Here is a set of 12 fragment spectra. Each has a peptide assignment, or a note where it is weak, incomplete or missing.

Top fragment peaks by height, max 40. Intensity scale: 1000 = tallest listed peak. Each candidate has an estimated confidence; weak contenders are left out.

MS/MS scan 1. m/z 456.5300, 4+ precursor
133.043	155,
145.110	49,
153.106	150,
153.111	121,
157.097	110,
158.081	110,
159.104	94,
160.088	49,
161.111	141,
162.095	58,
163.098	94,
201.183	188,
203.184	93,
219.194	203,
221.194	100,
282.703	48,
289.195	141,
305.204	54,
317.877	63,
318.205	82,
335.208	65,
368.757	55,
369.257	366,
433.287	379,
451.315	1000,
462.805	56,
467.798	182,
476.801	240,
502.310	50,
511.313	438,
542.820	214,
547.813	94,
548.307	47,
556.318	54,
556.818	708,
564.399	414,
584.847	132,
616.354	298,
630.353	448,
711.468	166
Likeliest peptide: [iTRAQ8plex]-K[iTRAQ8plex]QSC[Carbamidomethyl]FLK[iTRAQ8plex]
Confidence in the match: 99%
Other candidates: none
Theoretical neutral mass: 1822.0903 Da | Precursor neutral mass: 1822.091 Da | Order not shown by the fragments: none
Ion assignments: 451.315 y1, 556.818 b4++, 630.353 b5++, 564.399 y2, 433.287 b2++, 369.257 b1++, 476.801 b3++, 467.798 b3-H2O++, 711.468 y3, 133.043 C(cam) immonium, 547.813 b4-H2O++, 282.703 y2++, 548.307 b4-NH3++

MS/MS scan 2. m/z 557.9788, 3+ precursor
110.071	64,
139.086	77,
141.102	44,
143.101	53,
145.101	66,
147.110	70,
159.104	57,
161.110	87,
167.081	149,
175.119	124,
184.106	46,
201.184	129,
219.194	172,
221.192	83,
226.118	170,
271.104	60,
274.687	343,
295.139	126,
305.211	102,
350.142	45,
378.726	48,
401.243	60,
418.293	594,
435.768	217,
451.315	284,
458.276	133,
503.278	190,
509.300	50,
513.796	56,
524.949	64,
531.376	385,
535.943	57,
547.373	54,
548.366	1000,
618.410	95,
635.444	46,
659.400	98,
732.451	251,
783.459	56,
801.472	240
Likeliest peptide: [iTRAQ8plex]-LISNS[Phospho]PQPK[iTRAQ8plex]
Confidence in the match: 99%
Other candidates: none
Theoretical neutral mass: 1670.9218 Da | Precursor neutral mass: 1670.915 Da | Order not shown by the fragments: S5-Q7
Ion assignments: 548.366 y2, 418.293 b1, 531.376 b2, 274.687 y2++, 451.315 y1, 732.451 b4, 801.472 b5-H3PO4, 226.118 int(PQ), 305.211 tag ion, 659.400 y3-NH3, 618.410 b3, 378.726 y4-NH3++

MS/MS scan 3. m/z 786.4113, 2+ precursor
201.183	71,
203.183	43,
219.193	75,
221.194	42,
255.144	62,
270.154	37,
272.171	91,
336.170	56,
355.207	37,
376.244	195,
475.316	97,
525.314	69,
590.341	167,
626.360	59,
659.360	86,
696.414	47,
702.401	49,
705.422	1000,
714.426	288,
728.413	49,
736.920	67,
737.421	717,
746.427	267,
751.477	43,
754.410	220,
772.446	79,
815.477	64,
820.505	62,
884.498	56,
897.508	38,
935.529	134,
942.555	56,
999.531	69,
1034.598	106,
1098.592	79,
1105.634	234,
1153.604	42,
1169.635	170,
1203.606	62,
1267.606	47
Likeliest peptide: [iTRAQ8plex]-AVDS[Phospho]LLGIM[Oxidation]PR
Confidence in the match: 99%
Other candidates: none
Theoretical neutral mass: 1570.8097 Da | Precursor neutral mass: 1570.808 Da | Order not shown by the fragments: L6-I8, P10-R11
Ion assignments: 737.421 prec-H3PO4++, 754.410 prec-CH4SO++, 376.244 b1, 590.341 b3, 475.316 b2, 272.171 y2, 659.360 b4-H3PO4, 1098.592 y10-H3PO4, 772.446 b5-H3PO4, 525.314 y5-CH4SO, 999.531 y9-H3PO4, 815.477 y7, 255.144 y2-NH3, 942.555 b7-H3PO4, 884.498 y8-H3PO4, 702.401 y6, 751.477 y7-CH4SO, 1153.604 b8, 355.207 y3-CH4SO

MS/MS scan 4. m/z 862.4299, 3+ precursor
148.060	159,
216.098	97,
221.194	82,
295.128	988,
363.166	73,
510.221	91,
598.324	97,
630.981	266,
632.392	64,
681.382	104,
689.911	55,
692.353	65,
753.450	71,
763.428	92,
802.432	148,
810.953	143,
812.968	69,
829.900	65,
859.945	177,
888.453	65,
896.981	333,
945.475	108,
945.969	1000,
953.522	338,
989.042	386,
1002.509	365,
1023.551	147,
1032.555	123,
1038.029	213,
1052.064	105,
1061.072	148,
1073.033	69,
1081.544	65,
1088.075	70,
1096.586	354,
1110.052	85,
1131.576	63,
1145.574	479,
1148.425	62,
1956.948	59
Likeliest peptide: unassigned
Precursor neutral mass: 2584.268 Da

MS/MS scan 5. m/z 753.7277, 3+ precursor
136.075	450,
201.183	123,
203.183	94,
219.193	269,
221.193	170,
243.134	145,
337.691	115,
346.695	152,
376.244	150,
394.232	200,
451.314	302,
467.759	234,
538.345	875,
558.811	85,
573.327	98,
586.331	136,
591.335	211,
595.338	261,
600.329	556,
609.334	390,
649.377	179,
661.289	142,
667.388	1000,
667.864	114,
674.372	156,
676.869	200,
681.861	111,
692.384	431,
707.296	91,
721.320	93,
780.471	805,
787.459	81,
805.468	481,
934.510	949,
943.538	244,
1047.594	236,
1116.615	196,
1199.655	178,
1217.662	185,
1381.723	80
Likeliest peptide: unassigned
Precursor neutral mass: 2258.161 Da

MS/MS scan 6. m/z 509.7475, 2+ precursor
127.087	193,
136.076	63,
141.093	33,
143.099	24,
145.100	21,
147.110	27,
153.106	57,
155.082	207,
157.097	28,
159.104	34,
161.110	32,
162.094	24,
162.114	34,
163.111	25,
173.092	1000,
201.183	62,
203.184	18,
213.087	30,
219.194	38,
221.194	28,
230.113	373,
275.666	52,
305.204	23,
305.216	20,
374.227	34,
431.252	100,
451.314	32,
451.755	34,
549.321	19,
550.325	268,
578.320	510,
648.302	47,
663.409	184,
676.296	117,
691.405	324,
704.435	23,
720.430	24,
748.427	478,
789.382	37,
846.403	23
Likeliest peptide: [iTRAQ8plex]-S[Phospho]GFLGPG
Confidence in the match: 99%
Other candidates: none
Theoretical neutral mass: 1017.4839 Da | Precursor neutral mass: 1017.480 Da | Order not shown by the fragments: S1-F3, P6-G7
Ion assignments: 173.092 y2, 578.320 b3-H3PO4, 748.427 b5-H3PO4, 230.113 y3, 691.405 b4-H3PO4, 155.082 y2-H2O, 676.296 b3, 431.252 b2-H3PO4, 648.302 a3, 789.382 b4, 846.403 b5, 305.216 tag ion

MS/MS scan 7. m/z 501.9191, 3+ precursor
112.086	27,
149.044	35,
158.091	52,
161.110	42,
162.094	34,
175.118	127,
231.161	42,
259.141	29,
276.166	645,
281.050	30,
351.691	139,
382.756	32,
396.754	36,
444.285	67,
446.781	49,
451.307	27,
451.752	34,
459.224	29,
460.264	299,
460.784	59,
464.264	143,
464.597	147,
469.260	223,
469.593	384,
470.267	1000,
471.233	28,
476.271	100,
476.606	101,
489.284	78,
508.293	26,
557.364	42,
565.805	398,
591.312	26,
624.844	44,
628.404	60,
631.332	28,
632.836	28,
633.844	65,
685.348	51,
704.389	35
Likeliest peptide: [iTRAQ8plex]-S[Phospho]RGDLSLDTR
Confidence in the match: 99%
Other candidates: none
Theoretical neutral mass: 1502.7397 Da | Precursor neutral mass: 1502.735 Da | Order not shown by the fragments: S1-D4, S6-D8
Ion assignments: 276.166 y2, 565.805 b8-H3PO4++, 469.260 prec-H3PO4+++, 351.691 b4-H3PO4++, 175.118 y1, 158.091 y1-NH3, 704.389 y6, 451.752 b6-H3PO4++, 259.141 y2-NH3, 112.086 R-NH3 immonium, 508.293 b7-H3PO4++, 591.312 y5

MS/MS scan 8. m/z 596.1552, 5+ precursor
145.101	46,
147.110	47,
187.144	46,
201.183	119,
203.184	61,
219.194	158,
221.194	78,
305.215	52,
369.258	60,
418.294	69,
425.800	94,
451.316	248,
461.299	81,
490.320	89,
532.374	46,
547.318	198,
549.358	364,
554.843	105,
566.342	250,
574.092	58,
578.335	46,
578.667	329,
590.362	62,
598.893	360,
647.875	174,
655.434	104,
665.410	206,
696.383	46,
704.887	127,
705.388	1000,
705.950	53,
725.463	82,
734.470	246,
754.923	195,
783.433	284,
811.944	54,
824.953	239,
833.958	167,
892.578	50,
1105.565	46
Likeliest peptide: [iTRAQ8plex]-K[iTRAQ8plex]LEEADDVGTIVK[iTRAQ8plex]VDK[iTRAQ8plex] as its M+1 isotope
Confidence in the match: 99%
Other candidates: none
Theoretical neutral mass: 2974.7625 Da | Precursor neutral mass: 2975.740 Da (M+1 peak) | Order not shown by the fragments: none
Ion assignments: 705.388 b7++, 549.358 y4++, 598.893 y5++, 783.433 b9++, 566.342 y2, 451.316 y1, 734.470 y8++, 824.953 b10-H2O++, 665.410 y3, 754.923 b8++, 647.875 b6++, 833.958 b10++, 554.843 b4++, 655.434 y6++, 425.800 b2++, 490.320 b3++, 725.463 y8-H2O++, 590.362 b5++, 369.258 b1++, 305.215 tag ion, 532.374 int(VK[iTRAQ8plex]), 696.383 b7-H2O++

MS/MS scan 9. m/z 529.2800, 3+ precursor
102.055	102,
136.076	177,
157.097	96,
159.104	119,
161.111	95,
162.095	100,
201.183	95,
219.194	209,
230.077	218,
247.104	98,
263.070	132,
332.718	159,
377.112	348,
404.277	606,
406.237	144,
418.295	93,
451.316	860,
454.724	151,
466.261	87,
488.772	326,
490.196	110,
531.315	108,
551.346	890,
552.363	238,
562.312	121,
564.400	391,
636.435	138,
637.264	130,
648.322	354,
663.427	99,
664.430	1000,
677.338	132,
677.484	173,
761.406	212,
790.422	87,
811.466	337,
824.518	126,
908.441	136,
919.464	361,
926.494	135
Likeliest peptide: no confident match
Precursor neutral mass: 1584.818 Da

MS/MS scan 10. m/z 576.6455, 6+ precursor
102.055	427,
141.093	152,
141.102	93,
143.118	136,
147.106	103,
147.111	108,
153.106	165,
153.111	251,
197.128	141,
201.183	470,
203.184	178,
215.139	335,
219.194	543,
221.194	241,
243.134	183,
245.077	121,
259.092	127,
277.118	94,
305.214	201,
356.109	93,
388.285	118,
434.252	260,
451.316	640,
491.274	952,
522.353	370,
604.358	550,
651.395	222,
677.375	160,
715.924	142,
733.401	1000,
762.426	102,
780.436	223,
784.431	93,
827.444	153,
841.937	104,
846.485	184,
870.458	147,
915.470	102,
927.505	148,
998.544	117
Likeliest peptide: [iTRAQ8plex]-EGLEIEEDEDEK[iTRAQ8plex]K[iTRAQ8plex]AFEEAK[iTRAQ8plex]
Confidence in the match: 99%
Other candidates: none
Theoretical neutral mass: 3453.8438 Da | Precursor neutral mass: 3453.829 Da | Order not shown by the fragments: D8-K12
Ion assignments: 733.401 b4, 491.274 b2, 451.316 y1, 604.358 b3, 102.055 E immonium, 522.353 y2, 215.139 int(LE-CO), 434.252 b1, 780.436 y4, 651.395 y3, 305.214 tag ion, 846.485 b5, 243.134 int(LE), 677.375 int(DEK[iTRAQ8plex]), 827.444 y13+++, 927.505 y5, 870.458 y14+++, 715.924 y7++, 259.092 int(EE), 245.077 int(ED), 998.544 y6, 762.426 y4-H2O, 277.118 int(FE), 784.431 y12+++

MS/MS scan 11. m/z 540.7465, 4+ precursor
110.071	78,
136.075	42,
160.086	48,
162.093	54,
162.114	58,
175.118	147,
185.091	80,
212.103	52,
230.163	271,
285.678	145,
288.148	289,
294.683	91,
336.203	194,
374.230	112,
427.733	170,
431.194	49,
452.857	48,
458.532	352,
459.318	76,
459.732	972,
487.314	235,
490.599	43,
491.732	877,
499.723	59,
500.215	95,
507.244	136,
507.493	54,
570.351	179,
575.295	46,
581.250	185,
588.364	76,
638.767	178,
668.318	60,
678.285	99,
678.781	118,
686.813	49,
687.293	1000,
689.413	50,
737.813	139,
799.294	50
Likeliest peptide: none found
Precursor neutral mass: 2158.957 Da

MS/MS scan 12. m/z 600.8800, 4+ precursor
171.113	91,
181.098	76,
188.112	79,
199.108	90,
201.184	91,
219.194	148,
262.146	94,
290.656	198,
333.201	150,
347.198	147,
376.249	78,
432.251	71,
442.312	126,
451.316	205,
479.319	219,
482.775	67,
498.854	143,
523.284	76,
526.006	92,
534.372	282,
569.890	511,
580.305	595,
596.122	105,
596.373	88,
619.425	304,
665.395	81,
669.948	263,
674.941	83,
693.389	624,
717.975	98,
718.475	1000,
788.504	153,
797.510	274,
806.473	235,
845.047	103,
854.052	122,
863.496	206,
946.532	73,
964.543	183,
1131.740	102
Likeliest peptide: [iTRAQ8plex]-AM[Oxidation]GLLGTPTVAALK[iTRAQ8plex]K[iTRAQ8plex] as its M+1 isotope
Confidence in the match: 99%
Other candidates: none
Theoretical neutral mass: 2398.4750 Da | Precursor neutral mass: 2399.491 Da (M+1 peak) | Order not shown by the fragments: none
Ion assignments: 718.475 y8++, 693.389 b4, 580.305 b3, 569.890 y5++, 619.425 y6++, 534.372 y4++, 797.510 y10++, 669.948 y7++, 806.473 b5, 479.319 y8+++, 863.496 b6, 451.316 y1, 964.543 b7, 788.504 y10-H2O++, 498.854 y3++, 442.312 y2++, 854.052 y11++, 596.122 prec-H2O++++, 845.047 y11-H2O++, 171.113 int(GL), 199.108 int(TP), 596.373 prec-NH3++++, 665.395 a4, 376.249 b1, 181.098 int(TP-H2O), 523.284 b2, 946.532 b7-H2O

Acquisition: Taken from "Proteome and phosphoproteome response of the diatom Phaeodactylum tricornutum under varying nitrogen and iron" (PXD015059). Origin (species): Phaeodactylum tricornutum. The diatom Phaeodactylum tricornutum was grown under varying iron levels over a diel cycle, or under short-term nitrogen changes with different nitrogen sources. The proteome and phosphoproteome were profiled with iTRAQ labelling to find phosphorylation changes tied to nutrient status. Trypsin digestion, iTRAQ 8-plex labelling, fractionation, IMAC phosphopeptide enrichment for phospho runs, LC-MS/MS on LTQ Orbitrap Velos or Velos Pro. Measured on LTQ Orbitrap Velos.